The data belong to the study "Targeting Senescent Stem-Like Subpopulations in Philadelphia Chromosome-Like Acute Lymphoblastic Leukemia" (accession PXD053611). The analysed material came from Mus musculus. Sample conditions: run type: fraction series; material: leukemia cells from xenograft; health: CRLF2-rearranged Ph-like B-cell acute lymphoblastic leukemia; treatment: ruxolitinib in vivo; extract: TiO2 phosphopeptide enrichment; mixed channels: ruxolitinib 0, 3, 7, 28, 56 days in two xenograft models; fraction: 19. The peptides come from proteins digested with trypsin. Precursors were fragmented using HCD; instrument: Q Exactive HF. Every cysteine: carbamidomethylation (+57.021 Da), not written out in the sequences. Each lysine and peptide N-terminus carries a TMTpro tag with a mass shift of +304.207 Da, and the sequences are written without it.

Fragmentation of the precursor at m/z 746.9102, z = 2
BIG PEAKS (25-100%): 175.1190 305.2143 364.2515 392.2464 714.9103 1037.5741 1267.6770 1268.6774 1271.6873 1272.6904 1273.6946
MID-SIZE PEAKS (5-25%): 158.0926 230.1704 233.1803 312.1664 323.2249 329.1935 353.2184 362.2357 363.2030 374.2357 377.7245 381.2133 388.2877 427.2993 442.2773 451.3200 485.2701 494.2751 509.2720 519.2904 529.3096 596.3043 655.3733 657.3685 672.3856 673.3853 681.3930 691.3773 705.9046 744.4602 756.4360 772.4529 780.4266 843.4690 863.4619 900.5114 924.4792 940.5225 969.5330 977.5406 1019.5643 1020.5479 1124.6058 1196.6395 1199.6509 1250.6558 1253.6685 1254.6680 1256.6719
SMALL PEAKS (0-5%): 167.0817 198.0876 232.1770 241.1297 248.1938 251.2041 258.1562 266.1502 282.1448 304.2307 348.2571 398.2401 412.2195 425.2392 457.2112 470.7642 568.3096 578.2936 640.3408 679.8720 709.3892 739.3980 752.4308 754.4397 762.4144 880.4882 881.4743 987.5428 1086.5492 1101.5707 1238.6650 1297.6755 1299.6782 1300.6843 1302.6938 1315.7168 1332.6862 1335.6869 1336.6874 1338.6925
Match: SPPSVQSLAM[+15.9949]R
Certainty: 0.99
Modified residues: oxidation on M10
Formula: C57[13C]7H110N16[15N]2O20S
Share of listed intensity explained: 42%
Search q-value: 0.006
Neutral mass: 1491.806 Da
Stretches of unproven order: P2-S4, L8-M10
Peak annotations:
- y1, 175.1190
- y10, 1101.5707
- b1, 392.2464
- b4, 673.3853
- b5, 772.4529
- b6, 900.5114
- b7, 987.5428
- y1-NH3, 158.0926
- y2-CH4SO, 258.1562
- y3-CH4SO, 329.1935
- y4-CH4SO, 442.2773
- y5-CH4SO, 529.3096
- y6-CH4SO, 657.3685
- y7-CH4SO, 756.4360
- y8-CH4SO, 843.4690
- y9-CH4SO, 940.5225
- y10-CH4SO, 1037.5741
- b4-H2O, 655.3733
- b5-H2O, 754.4397
- b7-H2O, 969.5330
- b10-H2O, 1300.6843
- a1, 364.2515
- a5, 744.4602
- parent-CH4SO^2, 714.9103
- intact tag, 305.2143